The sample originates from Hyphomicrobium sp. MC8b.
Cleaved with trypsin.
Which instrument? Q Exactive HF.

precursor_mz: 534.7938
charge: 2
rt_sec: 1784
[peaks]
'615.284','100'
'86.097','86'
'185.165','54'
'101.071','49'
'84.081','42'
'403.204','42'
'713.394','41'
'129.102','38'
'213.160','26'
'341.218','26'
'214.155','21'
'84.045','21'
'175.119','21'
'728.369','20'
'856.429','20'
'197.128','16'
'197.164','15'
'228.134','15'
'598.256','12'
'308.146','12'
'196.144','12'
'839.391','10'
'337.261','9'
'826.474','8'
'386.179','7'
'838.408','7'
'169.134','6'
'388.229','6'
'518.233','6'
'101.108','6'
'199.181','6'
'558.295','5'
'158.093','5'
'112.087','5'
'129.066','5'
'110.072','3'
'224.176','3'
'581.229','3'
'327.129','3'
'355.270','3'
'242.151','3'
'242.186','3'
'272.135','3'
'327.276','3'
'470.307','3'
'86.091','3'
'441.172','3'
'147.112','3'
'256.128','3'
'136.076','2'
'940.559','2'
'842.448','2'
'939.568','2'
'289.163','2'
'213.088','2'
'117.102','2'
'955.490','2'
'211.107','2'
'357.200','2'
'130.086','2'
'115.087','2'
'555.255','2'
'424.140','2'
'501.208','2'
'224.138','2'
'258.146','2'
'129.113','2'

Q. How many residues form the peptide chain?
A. A total of 9 residues.

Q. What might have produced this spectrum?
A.
* LVQIPDNNR, secure

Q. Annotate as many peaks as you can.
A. 84.05 [immonium Q-NH3], 86.10 [immonium L/I], 101.07 [immonium Q], 112.09 [immonium R-NH3], 129.11 [immonium R], 158.09 [y1-NH3], 175.12 [y1], 185.17 [a2], 213.09 [int(PD)], 213.16 [b2], 214.16 [int(QI-CO)], 228.13 [int(VQ)], 242.15 [int(QI)], 272.14 [y2-NH3], 289.16 [y2], 308.15 [y5 2+], 327.13 [int(PDN)], 341.22 [b3], 386.18 [y3-NH3], 403.20 [y3], 441.17 [int(PDNN)], 501.21 [y4-NH3], 518.23 [y4], 598.26 [y5-NH3], 615.28 [y5], 728.37 [y6], 856.43 [y7], 955.49 [y8]